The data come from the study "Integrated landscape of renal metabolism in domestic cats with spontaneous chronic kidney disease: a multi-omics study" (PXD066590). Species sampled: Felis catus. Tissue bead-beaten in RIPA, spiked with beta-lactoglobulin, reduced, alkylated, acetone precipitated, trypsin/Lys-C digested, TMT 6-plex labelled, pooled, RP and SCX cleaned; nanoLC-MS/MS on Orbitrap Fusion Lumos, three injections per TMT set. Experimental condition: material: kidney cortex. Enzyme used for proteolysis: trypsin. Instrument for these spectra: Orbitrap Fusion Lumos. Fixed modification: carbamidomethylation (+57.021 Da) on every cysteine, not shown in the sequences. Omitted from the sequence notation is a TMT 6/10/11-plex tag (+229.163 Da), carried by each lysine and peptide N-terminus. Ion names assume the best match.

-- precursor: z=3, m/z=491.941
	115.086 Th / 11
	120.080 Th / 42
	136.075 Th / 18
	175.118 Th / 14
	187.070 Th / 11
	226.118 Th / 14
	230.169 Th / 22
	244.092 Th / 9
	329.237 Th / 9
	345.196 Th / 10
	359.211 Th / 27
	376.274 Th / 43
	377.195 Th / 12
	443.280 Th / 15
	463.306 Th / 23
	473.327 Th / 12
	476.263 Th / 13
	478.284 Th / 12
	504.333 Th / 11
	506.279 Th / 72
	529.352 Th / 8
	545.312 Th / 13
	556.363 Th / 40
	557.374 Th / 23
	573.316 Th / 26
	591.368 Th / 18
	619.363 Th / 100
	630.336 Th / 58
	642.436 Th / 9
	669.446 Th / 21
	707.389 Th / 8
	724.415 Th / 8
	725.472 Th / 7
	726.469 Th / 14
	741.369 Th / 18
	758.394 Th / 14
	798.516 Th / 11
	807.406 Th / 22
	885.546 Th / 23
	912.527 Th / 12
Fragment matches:
175.118	y1
377.195	y3
476.263	y4
573.316	y5
630.336	y6
758.394	y7
359.211	b1
506.279	b2
619.363	b3
741.369	y7-NH3
478.284	a2
591.368	a3
226.118	internal PQ
120.080	immonium F
230.169	tag ion
Best candidate: EFLPQGPVAMR, probability 0.99
Molecular formula: C64[13C]4H109N16[15N]O17S
Matched intensity: 54%
Bonds covered: 9 of 10
Measured neutral mass: 1472.801 Da
Residues the ladder does not order: A9-M10